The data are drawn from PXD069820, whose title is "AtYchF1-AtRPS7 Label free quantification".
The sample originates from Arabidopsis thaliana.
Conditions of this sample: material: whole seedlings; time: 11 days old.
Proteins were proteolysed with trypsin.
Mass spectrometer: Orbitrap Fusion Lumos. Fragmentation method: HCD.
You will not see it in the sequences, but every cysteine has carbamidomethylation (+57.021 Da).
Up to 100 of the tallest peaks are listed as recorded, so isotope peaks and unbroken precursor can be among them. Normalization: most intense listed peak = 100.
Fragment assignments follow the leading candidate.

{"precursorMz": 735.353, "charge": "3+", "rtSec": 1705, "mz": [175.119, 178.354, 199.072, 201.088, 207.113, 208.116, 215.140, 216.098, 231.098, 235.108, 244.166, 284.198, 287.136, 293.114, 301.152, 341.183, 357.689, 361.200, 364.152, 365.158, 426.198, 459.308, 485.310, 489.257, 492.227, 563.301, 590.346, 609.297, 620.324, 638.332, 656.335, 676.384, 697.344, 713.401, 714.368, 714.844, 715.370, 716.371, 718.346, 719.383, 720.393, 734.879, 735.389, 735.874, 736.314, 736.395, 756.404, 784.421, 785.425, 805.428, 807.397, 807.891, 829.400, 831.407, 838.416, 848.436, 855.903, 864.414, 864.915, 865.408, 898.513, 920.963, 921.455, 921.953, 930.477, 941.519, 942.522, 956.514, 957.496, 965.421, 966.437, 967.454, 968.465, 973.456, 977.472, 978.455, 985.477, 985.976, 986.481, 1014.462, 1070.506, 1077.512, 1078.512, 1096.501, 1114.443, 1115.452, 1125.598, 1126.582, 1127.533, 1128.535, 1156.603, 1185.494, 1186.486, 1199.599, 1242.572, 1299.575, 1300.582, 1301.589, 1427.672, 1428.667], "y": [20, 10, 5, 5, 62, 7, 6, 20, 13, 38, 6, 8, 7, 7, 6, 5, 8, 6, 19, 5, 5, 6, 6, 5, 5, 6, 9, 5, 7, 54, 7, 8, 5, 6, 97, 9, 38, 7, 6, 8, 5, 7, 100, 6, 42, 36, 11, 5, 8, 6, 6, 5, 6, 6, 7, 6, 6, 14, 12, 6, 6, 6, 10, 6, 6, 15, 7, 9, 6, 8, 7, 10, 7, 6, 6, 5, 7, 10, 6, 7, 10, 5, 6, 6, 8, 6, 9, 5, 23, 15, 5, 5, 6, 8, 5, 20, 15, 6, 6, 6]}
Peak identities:
| m/z | ion |
|---|---|
| 175.119 | y1 |
| 361.200 | y2 |
| 489.257 | y3 |
| 714.368 | y5 |
| 357.689 | y5++ |
| 829.400 | y6 |
| 973.456 | y8 |
| 1070.506 | y9 |
| 1127.533 | y10 |
| 1242.572 | y11 |
| 1299.575 | y12 |
| 1427.672 | y13 |
| 807.397 | y15++ |
| 864.414 | y16++ |
| 920.963 | y17++ |
| 985.477 | y18++ |
| 235.108 | b2 |
| 364.152 | b3 |
| 1077.512 | b10 |
| 697.344 | y5-NH3 |
| 855.903 | y16-NH3++ |
| 207.113 | a2 |
| 293.114 | int YE |
| 301.152 | int NSV |
| 208.116 | a2 isotope |
| 365.158 | b3 isotope |
| 715.370 | y5 isotope |
| 716.371 | y5 2nd isotope |
| 864.915 | y16++ isotope |
| 985.976 | y18++ isotope |
| 986.481 | y18++ 2nd isotope |
| 1078.512 | b10 isotope |
| 1128.535 | y10 isotope |
| 1300.582 | y12 isotope |
| 1301.589 | y12 2nd isotope |
| 1428.667 | y13 isotope |
Candidate sequences: {"AYEINSVKGDGPGSDPQQWR": "70%", "AYELNSVKGDGPGSDPQQWR": "30%"}
Precursor neutral mass: 2203.037 Da